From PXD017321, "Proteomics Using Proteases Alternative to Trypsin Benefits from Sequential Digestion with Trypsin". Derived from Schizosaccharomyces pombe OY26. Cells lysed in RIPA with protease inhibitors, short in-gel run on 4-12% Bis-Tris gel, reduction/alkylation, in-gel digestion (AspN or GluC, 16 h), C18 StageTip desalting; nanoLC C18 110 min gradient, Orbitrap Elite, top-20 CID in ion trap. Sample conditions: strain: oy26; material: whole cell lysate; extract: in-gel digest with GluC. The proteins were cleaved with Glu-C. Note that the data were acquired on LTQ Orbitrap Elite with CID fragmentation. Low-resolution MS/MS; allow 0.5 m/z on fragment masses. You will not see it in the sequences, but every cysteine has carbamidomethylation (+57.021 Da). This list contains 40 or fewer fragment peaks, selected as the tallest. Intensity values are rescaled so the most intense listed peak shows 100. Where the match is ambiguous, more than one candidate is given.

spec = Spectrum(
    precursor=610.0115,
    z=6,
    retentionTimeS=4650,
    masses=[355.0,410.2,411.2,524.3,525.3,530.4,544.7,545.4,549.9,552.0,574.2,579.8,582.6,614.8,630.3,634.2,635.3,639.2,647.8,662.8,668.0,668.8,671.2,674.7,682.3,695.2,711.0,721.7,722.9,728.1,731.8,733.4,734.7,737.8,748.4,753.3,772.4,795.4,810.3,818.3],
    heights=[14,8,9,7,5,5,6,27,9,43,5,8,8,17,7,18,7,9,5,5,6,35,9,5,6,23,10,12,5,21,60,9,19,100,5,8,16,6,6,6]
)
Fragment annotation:
y(5) 634.2
y(7) 818.3
y(9) 2+ 530.4
b(4) 411.2
b(14) 2+ 731.8
b(19) 3+ 668.8
y(5) M+1 635.3
Best hit: NAPKNALPAERIADQKAVDAKLLPAIKAIPNM[Oxidation]KE (0.90)
Mods: oxidation on M32; Elemental formula: C161H276N46O48S; Precursor error: -1.0 ppm; Backbone bonds with an ion: 6 of 33; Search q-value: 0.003; Precursor neutral mass: 3654.025 Da; Stretches of unproven order: N1-K4, N5-D14, Q15-D19, A20-A25, I26-K27, A28-I29, P30-E34